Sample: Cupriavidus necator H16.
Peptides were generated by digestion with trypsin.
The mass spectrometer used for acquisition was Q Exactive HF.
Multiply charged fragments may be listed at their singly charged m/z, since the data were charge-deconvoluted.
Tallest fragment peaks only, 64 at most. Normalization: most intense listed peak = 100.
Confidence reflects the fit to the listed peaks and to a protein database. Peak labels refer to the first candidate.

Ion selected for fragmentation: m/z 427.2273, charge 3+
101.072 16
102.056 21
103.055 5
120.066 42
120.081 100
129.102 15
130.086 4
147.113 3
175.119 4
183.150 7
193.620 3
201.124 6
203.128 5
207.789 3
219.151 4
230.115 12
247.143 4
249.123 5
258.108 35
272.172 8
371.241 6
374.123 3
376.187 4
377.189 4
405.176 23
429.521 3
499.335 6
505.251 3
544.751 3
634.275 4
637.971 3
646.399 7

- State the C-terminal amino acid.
  The residue is arginine (R).

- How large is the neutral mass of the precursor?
  From (m/z − 1.00728) × 3 we get 1278.660 Da.

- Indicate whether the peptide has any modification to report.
  No modification to report.

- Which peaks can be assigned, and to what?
  175.12  y1
272.17  y2
371.24  y3
499.34  y4
646.40  y5
634.28  b5
249.12  a2
374.12  internal EED
376.19  internal DLF
102.06  E immonium
120.08  F immonium

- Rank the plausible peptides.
  FEEDLFKVPR (near certain, 99%)